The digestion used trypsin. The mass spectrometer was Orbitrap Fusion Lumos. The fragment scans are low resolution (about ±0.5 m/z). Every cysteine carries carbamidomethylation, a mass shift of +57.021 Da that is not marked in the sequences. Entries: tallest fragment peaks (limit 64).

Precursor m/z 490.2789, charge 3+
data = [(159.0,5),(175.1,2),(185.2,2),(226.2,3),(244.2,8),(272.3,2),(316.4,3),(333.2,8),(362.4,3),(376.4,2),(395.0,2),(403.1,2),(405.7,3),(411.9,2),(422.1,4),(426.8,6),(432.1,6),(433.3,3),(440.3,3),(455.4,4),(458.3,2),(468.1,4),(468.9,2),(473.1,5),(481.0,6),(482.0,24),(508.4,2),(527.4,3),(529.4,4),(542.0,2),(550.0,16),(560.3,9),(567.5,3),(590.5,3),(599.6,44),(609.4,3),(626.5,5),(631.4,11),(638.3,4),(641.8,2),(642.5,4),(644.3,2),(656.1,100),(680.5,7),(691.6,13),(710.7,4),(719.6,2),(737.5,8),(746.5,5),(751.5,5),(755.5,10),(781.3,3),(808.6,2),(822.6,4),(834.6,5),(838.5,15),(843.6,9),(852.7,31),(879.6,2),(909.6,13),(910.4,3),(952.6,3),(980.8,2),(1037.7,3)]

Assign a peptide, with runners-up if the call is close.
SALVRVPDAAGVSAR (confidence 0.99)

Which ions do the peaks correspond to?
175.1	y1
244.2	a3
272.3	b3
316.4	y7++
333.2	y3
362.4	b7++
482.0	b10-H2O++
527.4	b5
550.0	y11++
560.3	y6
599.6	y12++
626.5	b6
631.4	y7
656.1	y13++
691.6	y14++
746.5	y8
838.5	b8
843.6	y9
909.6	b9
910.4	b9 M+1
1037.7	b11

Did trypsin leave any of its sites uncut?
The chain stayed uncut after R5, which makes 1.